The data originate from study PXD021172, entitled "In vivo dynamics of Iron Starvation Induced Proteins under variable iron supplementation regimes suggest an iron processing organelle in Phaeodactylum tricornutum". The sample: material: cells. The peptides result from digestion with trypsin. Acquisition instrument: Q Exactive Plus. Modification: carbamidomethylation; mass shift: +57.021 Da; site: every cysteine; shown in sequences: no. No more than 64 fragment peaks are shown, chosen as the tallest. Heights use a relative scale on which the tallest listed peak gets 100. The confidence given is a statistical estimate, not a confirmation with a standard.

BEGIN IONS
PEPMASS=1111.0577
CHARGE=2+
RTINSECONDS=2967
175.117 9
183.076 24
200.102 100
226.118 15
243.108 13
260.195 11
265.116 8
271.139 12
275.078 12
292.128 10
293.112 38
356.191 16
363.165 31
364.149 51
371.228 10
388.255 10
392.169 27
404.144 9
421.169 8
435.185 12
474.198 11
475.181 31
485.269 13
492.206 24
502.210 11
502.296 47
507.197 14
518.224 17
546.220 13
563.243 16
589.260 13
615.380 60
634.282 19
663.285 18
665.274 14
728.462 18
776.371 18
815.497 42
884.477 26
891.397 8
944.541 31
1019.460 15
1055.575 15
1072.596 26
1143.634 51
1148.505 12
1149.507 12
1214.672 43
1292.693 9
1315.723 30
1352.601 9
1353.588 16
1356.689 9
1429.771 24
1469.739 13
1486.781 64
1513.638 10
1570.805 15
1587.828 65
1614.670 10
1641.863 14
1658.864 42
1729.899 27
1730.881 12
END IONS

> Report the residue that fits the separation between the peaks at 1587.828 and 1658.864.
The residue mass of alanine (A) is 71.037, which matches the gap of 71.036.

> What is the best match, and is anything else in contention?
AQYEAATGNTAAQESILNQIK (near certain)

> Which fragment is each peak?
| m/z | ion |
|---|---|
| 260.195 | y2 |
| 388.255 | y3 |
| 502.296 | y4 |
| 615.380 | y5 |
| 728.462 | y6 |
| 815.497 | y7 |
| 944.541 | y8 |
| 1072.596 | y9 |
| 1143.634 | y10 |
| 1214.672 | y11 |
| 1315.723 | y12 |
| 1429.771 | y13 |
| 1486.781 | y14 |
| 1587.828 | y15 |
| 1658.864 | y16 |
| 1729.899 | y17 |
| 200.102 | b2 |
| 363.165 | b3 |
| 492.206 | b4 |
| 563.243 | b5 |
| 634.282 | b6 |
| 1149.507 | b12 |
| 371.228 | y3-NH3 |
| 485.269 | y4-NH3 |
| 1055.575 | y9-NH3 |
| 1469.739 | y14-NH3 |
| 1570.805 | y15-NH3 |
| 183.076 | b2-NH3 |
| 474.198 | b4-H2O |
| 475.181 | b4-NH3 |
| 546.220 | b5-NH3 |
| 243.108 | internal NQ |
| 265.116 | internal YE-CO |
| 271.139 | internal AAQ |
| 292.128 | internal QY |
| 293.112 | internal YE |
| 356.191 | internal LNQ |
| 364.149 | internal YEA |
| 421.169 | internal QYE |
| 435.185 | internal YEAA |
Further peaks fit a co-eluting peptide: ALTCCTCGFEGADLGVDCGR (2+), giving y1 175.117, y3 392.169, y4 507.197, y6 663.285, y7 776.371, y8 891.397, y10 1019.460